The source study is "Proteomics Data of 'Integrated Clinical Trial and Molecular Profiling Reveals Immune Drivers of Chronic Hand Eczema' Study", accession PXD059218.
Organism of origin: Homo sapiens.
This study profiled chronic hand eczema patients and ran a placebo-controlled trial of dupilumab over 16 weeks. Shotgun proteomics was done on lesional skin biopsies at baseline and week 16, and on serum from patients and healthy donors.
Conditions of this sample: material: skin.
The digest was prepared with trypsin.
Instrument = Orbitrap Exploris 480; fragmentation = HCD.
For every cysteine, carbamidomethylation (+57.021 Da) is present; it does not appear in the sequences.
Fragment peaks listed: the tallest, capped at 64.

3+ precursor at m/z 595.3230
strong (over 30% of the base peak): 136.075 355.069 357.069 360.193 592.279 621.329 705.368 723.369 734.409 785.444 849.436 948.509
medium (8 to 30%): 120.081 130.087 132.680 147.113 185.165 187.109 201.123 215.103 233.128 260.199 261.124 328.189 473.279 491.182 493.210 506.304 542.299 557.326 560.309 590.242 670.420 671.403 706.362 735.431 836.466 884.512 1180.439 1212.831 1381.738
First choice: PYVISYLVDLDM[+15.9949]VLK (confidence 99%)
Modified residues: oxidation on M12; Calculated mass: 1782.9478 Da; Error: -0.3 ppm; Bond coverage: 12 of 14; From protein: Aldehyde dehydrogenase, mitochondrial (ALDH2, P05091); Location: 130-144; Taxon: Homo sapiens; Observed mass: 1782.947 Da; Residues the ladder does not order: P1-Y2, M12-V13
Matched peaks: 147.113 [y1] | 260.199 [y2] | 506.304 [y4] | 621.329 [y5] | 734.409 [y6] | 849.436 [y7] | 948.509 [y8] | 261.124 [b2] | 360.193 [b3] | 473.279 [b4] | 560.309 [b5] | 723.369 [b6] | 836.466 [b7] | 130.087 [y1-17] | 670.420 [y6-64] | 785.444 [y7-64] | 884.512 [y8-64] | 542.299 [b5-18] | 705.368 [b6-18] | 233.128 [a2] | 187.109 [internal-VD-28] | 201.123 [internal-IS] | 215.103 [internal-VD] | 328.189 [internal-LVD] | 491.182 [internal-DLDM[+15.9949]] | 136.075 [immonium Y]